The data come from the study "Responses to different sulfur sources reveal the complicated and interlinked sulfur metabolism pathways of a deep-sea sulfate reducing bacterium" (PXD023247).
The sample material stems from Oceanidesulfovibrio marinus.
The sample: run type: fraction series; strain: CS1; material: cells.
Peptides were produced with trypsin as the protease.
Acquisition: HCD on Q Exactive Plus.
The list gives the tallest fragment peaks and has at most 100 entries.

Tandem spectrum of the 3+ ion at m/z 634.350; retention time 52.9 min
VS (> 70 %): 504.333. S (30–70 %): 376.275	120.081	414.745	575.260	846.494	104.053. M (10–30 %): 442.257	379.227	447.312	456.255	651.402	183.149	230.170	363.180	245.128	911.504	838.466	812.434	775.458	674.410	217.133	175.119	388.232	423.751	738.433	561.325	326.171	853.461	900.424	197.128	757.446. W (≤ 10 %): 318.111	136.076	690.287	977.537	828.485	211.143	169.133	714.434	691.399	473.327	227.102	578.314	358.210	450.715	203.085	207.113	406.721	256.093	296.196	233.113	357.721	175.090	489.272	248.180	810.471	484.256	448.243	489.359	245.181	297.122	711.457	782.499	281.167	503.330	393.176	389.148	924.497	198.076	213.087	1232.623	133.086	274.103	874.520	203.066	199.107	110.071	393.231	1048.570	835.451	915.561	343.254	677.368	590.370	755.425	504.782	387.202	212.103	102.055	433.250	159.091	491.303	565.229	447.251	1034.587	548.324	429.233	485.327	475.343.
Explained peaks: 504.333: y3 | 376.275: y1 | 120.081: imm F | 846.494: b6 | 104.053: imm M | 447.312: y2 | 651.402: y4 | 230.170: cleaved tag | 775.458: b5 | 674.410: b4 | 738.433: y5 | 561.325: b3 | 853.461: y6 | 757.446: b5-H2O | 318.111: int. MAD | 977.537: b7 | 828.485: b6-H2O | 203.085: int. AM | 256.093: int. ADS-H2O | 175.090: int. AM-CO | 448.243: b2 | 711.457: b5-CH4SO | 782.499: b6-CH4SO | 389.148: int. AMAD | 924.497: y7 | 1232.623: b10-H2O | 274.103: int. ADS | 203.066: int. DS | 1048.570: b8 | 835.451: y6-H2O
Call: [+229.1629]-M[+15.9949]ALLTAMADSFGAK[+229.1629] 0.99
Calculated monoisotopic mass: 1900.0204 Da
Matched intensity: 46%
Bonds covered: 12 of 13
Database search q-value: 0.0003
Order not shown by the fragments: M1-A2